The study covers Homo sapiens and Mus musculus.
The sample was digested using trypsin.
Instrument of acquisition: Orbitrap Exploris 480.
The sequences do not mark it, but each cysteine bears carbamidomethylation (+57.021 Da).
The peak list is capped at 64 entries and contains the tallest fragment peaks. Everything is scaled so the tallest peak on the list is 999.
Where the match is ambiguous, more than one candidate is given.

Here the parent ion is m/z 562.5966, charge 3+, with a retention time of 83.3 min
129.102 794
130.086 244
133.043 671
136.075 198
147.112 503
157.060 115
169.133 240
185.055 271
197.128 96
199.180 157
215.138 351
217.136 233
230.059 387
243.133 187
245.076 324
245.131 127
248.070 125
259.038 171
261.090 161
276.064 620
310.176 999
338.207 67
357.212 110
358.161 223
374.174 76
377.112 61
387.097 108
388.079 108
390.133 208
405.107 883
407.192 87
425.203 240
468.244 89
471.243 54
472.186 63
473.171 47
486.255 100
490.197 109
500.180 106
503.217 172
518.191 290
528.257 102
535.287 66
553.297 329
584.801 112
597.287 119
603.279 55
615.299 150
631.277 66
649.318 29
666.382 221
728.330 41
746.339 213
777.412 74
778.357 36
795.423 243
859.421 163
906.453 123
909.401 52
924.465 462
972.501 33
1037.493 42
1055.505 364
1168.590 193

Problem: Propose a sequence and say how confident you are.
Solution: CDEILMEEIKDYK
Conf.: secure
Other contenders: none found

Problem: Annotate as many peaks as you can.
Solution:
ion	m/z
y2	310.18
b3	405.11
y1-H2O	129.10
a1	133.04
b2	276.06
y1	147.11
y7	924.47
y8	1055.51
int. EI-CO	215.14
y4	553.30
int. DE	245.08
b4	518.19
y1-NH3	130.09
y6	795.42
y3	425.20
int. LM-CO	217.14
int. DEI	358.16
y5	666.38
int. MEE	390.13
immonium Y	136.08
y9	1168.59
int. EI	243.13
int. LMEE	503.22
int. ME	261.09
int. LM	245.13
a2	248.07
y7-H2O	906.45
y9++	584.80
int. IKD	357.21
a4	490.20
b3-H2O	387.10
b4-H2O	500.18
y8++	528.26
int. EIKD	486.26
y3-H2O	407.19
int. LME	374.17
y6-H2O	777.41
b5	631.28
y4-H2O	535.29
a3	377.11
a5	603.28
int. DEIL	471.24
y8-H2O	1037.49

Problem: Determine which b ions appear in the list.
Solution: b2, b3, b4 and b5.

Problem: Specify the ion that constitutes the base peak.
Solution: At m/z 310.176: y2, corresponding to the last 2 residues (YK), charge 1+.